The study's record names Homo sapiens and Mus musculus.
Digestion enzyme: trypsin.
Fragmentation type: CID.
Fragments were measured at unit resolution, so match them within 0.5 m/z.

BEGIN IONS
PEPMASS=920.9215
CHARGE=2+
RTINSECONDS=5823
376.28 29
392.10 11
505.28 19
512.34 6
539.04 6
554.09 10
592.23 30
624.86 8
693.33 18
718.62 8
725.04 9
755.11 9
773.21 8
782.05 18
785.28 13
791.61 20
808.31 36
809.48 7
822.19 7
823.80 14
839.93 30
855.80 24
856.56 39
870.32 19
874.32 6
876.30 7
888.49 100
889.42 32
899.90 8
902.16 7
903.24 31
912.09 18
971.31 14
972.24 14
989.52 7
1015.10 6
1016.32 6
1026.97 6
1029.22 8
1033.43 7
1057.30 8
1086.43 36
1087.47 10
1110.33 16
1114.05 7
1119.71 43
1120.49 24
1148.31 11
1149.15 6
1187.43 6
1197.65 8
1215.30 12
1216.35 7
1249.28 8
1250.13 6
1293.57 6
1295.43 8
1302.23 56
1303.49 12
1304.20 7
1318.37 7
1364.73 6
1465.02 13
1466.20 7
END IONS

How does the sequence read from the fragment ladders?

The precursor is at m/z 920.9215, its charge is 2+, and its neutral mass is 1839.828 Da.

We read the y series from the C-terminus, starting from water plus a proton (19.018):
y1 376.28: +357.26 = K(+229.16)
y2 505.28: +129.00 = E
y3 592.23: +86.95 = S
y4 693.33: +101.10 = T
y5 808.31: +114.98 = D
y6 971.31: +163.00 = Y
y7 1086.43: +115.12 = D
Delta (MH+ - last y): 754.41 = a gap, left open

b series read N-terminus first; origin at a proton (1.007):
b 392.10: +391.09 = a gap, left open
b 539.04: +146.94 = F
b 755.11: +216.07 = a gap (could be D + T, or E + S, in either order)
b 870.32: +115.21 = D
b 1033.43: +163.11 = Y
b 1148.31: +114.88 = D
b 1249.28: +100.97 = T
How far from the last b ion to MH+ minus water? 573.55 = a gap, left open

These steps get as far as {391.09}F{216.07}DYDTSEK(+229.16), leaving the gaps open.

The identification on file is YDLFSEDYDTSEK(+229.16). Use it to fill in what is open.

Gap 391.09 -> YDL (391.174)
Gap 216.07 -> SE (216.075)
Total: 1839.825 Da calculated, 1839.828 Da from the precursor.

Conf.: 99%
Fragment ions: [(376.28, "y1"), (392.10, "b3"), (505.28, "y2"), (539.04, "b4"), (592.23, "y3"), (693.33, "y4"), (755.11, "b6"), (782.05, "y11^2+"), (808.31, "y5"), (809.48, "y5 isotope"), (870.32, "b7"), (912.09, "p-H2O^2+"), (971.31, "y6"), (1033.43, "b8"), (1086.43, "y7"), (1087.47, "y7 isotope"), (1148.31, "b9"), (1149.15, "b9 isotope"), (1249.28, "b10"), (1250.13, "b10 isotope"), (1318.37, "b11-H2O")]